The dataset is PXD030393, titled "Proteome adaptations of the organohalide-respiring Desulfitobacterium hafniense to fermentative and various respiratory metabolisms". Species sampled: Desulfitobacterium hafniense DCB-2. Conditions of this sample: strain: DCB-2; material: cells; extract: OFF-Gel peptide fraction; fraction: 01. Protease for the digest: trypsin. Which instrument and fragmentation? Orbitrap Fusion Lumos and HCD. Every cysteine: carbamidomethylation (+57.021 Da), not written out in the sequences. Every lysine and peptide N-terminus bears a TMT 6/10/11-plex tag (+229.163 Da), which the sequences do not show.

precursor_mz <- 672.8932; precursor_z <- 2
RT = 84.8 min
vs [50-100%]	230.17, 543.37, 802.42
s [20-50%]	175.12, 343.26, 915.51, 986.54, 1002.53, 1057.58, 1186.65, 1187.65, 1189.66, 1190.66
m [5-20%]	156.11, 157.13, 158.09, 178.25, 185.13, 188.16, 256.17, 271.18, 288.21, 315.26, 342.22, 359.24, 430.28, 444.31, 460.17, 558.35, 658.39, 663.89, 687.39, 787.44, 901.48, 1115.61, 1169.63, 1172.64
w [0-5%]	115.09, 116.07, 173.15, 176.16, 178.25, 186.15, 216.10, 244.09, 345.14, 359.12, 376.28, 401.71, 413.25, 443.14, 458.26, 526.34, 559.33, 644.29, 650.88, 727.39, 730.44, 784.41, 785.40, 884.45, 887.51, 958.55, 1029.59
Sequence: LTNEDLAALR (confidence 99%)
Error: +7.9 ppm; Share of listed intensity explained: 72%; Bonds covered: 9 of 9; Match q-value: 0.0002; Observed mass: 1343.772 Da
Assignments: 175.12 -> y1; 288.21 -> y2; 359.24 -> y3; 430.28 -> y4; 543.37 -> y5; 658.39 -> y6; 787.44 -> y7; 901.48 -> y8; 1002.53 -> y9; 343.26 -> b1; 444.31 -> b2; 558.35 -> b3; 687.39 -> b4; 802.42 -> b5; 915.51 -> b6; 986.54 -> b7; 1057.58 -> b8; 158.09 -> y1-17; 271.18 -> y2-17; 342.22 -> y3-17; 413.25 -> y4-17; 526.34 -> y5-17; 884.45 -> y8-17; 784.41 -> b5-18; 785.40 -> b5-17; 315.26 -> a1; 887.51 -> a6; 958.55 -> a7; 1029.59 -> a8; 663.89 -> precursor-18^2; 157.13 -> internal LA-28; 185.13 -> internal LA; 216.10 -> internal TN; 244.09 -> internal NE; 256.17 -> internal LAA; 345.14 -> internal TNE; 359.12 -> internal NED; 460.17 -> internal TNED; 230.17 -> whole tag